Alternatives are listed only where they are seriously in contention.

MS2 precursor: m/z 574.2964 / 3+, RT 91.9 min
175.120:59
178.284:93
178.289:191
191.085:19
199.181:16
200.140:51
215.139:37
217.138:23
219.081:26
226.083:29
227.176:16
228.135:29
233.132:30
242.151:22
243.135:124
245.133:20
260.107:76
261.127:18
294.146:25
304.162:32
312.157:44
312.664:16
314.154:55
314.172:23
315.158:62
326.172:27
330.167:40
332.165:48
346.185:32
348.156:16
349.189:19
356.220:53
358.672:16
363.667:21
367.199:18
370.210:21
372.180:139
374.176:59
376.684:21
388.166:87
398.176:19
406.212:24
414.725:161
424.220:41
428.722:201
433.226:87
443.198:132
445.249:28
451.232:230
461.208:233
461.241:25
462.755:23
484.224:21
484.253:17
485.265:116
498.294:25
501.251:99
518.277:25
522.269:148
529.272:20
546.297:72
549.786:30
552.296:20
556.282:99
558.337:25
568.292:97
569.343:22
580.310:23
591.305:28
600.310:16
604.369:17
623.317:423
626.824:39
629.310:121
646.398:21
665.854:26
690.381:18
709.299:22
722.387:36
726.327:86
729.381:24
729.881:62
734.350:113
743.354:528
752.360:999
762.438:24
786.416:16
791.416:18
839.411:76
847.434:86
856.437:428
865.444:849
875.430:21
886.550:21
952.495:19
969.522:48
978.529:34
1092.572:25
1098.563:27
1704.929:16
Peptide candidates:
1) MQQLQNIIETAFER (prob. 0.99)
Formula: C74H121N21O24S | Calculated monoisotopic mass: 1719.8614 Da | Precursor error: +3.5 ppm | Backbone bonds with an ion: 12 of 13 | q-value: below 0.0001 | Protein: 2,3,4,5-tetrahydropyridine-2,6-dicarboxylate N-succinyltransferase (dapD, Q8X8Y7) | Location: 1-14 | Taxon: Escherichia coli | Measured neutral mass: 1719.867 Da | Order taken from the database: M1-Q2
Annotated peaks: 175.120 = y1, 304.162 = y2, 451.232 = y3, 522.269 = y4, 623.317 = y5, 752.360 = y6, 376.684 = y6²⁺, 865.444 = y7, 433.226 = y7²⁺, 978.529 = y8, 1092.572 = y9, 260.107 = b2, 388.166 = b3, 501.251 = b4, 629.310 = b5, 743.354 = b6, 856.437 = b7, 969.522 = b8, 1098.563 = b9, 734.350 = y6-H2O, 847.434 = y7-H2O, 424.220 = y7-H2O²⁺, 722.387 = y12-H2O²⁺, 786.416 = y13-H2O²⁺, 484.224 = b4-NH3, 726.327 = b6-NH3, 839.411 = b7-NH3, 952.495 = b8-NH3, 568.292 = prec-H2O³⁺, 199.181 = int. II-CO, 200.140 = int. NI-CO, 215.139 = int. IE-CO, 227.176 = int. II, 228.135 = int. NI, 242.151 = int. QL, 243.135 = int. IE, 348.156 = int. AFE, 356.220 = int. IIE, 370.210 = int. QQL, 484.253 = int. QLQN

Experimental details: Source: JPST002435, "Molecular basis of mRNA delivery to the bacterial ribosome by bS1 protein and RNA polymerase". Sample species: Escherichia coli. Conditions of this sample: fraction: peptide SEC fraction 10. Proteins were digested with trypsin. The fragmentation method was HCD, and the measurements were made on Orbitrap Fusion Lumos.